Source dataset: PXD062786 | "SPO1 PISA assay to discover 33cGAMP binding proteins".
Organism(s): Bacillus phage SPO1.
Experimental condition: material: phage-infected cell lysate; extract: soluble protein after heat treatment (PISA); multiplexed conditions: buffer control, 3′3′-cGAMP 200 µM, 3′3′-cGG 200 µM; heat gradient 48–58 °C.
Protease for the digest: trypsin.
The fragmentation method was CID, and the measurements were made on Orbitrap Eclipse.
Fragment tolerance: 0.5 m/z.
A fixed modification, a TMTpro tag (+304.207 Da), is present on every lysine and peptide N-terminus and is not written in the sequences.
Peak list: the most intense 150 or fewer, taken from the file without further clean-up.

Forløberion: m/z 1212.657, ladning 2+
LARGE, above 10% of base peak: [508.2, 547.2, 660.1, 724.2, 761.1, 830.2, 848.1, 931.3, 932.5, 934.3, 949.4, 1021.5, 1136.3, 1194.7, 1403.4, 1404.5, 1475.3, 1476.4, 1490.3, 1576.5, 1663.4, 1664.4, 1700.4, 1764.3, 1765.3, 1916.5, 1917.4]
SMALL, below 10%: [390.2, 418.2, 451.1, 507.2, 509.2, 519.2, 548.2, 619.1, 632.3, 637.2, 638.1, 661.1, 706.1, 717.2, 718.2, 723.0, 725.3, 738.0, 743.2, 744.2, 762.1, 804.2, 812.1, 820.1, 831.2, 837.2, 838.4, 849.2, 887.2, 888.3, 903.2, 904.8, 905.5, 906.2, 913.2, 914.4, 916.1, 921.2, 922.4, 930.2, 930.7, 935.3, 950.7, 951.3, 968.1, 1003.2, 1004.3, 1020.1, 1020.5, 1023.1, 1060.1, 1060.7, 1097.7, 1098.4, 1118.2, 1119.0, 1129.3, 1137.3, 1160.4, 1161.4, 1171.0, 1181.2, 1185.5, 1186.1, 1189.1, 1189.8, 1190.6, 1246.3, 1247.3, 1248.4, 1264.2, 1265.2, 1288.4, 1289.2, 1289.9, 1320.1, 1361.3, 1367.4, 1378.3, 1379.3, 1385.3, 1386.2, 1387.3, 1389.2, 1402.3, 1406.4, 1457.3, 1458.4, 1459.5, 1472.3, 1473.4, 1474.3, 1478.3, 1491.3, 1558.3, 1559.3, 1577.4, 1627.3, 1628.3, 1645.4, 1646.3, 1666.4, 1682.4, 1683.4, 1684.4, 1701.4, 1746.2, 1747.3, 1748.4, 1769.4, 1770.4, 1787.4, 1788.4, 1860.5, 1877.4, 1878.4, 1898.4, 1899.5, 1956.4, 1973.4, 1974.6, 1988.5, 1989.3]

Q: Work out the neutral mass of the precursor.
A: 2423.299 Da, calculated as (m/z − 1.00728) × 2.

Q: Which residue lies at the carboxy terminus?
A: The residue is lysine (K).

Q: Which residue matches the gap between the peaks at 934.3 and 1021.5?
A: gap=87.2; residue=serine (S); residue mass=87.0

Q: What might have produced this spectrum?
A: LEITSTPNQDSPLSEGK
Posterior probability: 99%

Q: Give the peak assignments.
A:
- y1, 451.1
- y2, 508.2
- y3, 637.2
- y4, 724.2
- y5, 837.2
- y6, 934.3
- y7, 1021.5
- y8, 1136.3
- y9, 1264.2
- y10, 1378.3
- y11, 1475.3
- y12, 1576.5
- y13, 1663.4
- b1, 418.2
- b2, 547.2
- b3, 660.1
- b4, 761.1
- b5, 848.1
- b6, 949.4
- b8, 1160.4
- b9, 1288.4
- b10, 1403.4
- b11, 1490.3
- y7-H2O, 1003.2
- y9-NH3, 1247.3
- y11-H2O, 1457.3
- y11-NH3, 1458.4
- y13-H2O, 1645.4
- b4-H2O, 743.2
- b5-H2O, 830.2
- b6-H2O, 931.3
- b10-H2O, 1385.3
- b11-H2O, 1472.3
- a1, 390.2
- a6, 921.2
- y2 M+1, 509.2
- b2 M+1, 548.2
- y3 M+1, 638.1
- b3 M+1, 661.1
- y4 M+1, 725.3
- b4-H2O M+1, 744.2
- b4 M+1, 762.1
- b5-H2O M+1, 831.2
- y5 M+1, 838.4
- b5 M+1, 849.2
- b6-H2O M+1, 932.5
- y6 M+1, 935.3
- y8 M+1, 1137.3
- b8 M+1, 1161.4
- y9-NH3 M+1, 1248.4
- y9 M+1, 1265.2
- y10 M+1, 1379.3
- b10-H2O M+1, 1386.2
- b10 M+1, 1404.5
- y11-NH3 M+1, 1459.5
- y11 M+1, 1476.4
- b11 M+1, 1491.3
- y12 M+1, 1577.4
- y13-H2O M+1, 1646.3
- y13 M+1, 1664.4